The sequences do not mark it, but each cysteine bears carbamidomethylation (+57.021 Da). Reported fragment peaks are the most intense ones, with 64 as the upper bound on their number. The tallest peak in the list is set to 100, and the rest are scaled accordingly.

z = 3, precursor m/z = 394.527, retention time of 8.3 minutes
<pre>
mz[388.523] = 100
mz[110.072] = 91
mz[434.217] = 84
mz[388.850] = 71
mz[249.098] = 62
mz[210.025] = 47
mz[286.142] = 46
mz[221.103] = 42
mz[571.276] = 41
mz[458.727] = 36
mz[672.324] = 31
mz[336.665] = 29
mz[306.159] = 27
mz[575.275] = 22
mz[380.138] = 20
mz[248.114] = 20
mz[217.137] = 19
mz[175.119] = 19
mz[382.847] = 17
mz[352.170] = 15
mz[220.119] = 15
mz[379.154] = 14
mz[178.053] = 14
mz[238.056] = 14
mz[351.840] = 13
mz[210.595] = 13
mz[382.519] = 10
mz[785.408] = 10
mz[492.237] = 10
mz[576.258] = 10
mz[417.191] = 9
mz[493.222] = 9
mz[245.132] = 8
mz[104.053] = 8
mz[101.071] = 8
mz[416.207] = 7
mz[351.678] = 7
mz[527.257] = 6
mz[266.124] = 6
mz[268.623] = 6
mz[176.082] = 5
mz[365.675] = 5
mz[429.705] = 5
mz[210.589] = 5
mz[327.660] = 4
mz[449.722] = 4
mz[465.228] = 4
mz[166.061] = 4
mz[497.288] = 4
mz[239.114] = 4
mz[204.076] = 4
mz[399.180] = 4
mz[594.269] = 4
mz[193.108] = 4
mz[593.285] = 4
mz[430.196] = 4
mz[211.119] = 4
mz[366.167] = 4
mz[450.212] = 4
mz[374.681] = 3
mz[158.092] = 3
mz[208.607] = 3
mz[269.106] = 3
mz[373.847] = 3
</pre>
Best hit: QHMLTHQMR [0.99]
Calculated mass: 1180.5594 Da; Intensity explained: 80%; Source protein: Sal-like protein 1 (SALL1, Q9NSC2); Protein positions: 1046-1054; Order not fixed by the main ion series: none
Ions assigned: 388.523 prec-H2O^3, 110.072 imm H, 434.217 y3, 388.850 prec-NH3^3, 249.098 b2-NH3, 286.142 y4^2, 221.103 int(TH-H2O), 571.276 y4, 458.727 y7^2, 672.324 y5, 336.665 y5^2, 306.159 y2, 380.138 b3-NH3, 248.114 b2-H2O, 217.137 int(ML-CO), 175.119 y1, 379.154 b3-H2O, 351.840 y8^3, 785.408 y6, 492.237 b4-H2O, 417.191 y3-NH3, 493.222 b4-NH3, 245.132 int(ML), 104.053 imm M, 101.071 a1, 416.207 y3-H2O, 527.257 y8^2, 266.124 b2, 365.675 b6-H2O^2, 429.705 b7-H2O^2, 327.660 y5-H2O^2, 449.722 y7-H2O^2, 239.114 int(TH), 594.269 b5-NH3, 593.285 b5-H2O, 430.196 b7-NH3^2, 211.119 int(TH-CO), 366.167 b6-NH3^2, 450.212 y7-NH3^2, 374.681 b6^2, 158.092 y1-NH3, 269.106 int(HM)

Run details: Sample source (organism): Homo sapiens. The sample: strain: U2OS; material: cells; extract: SUMO-modified peptides enriched; method: Q Exactive HF, fractionated; fraction: fraction 6. Cleaved with trypsin. Fragmented by HCD.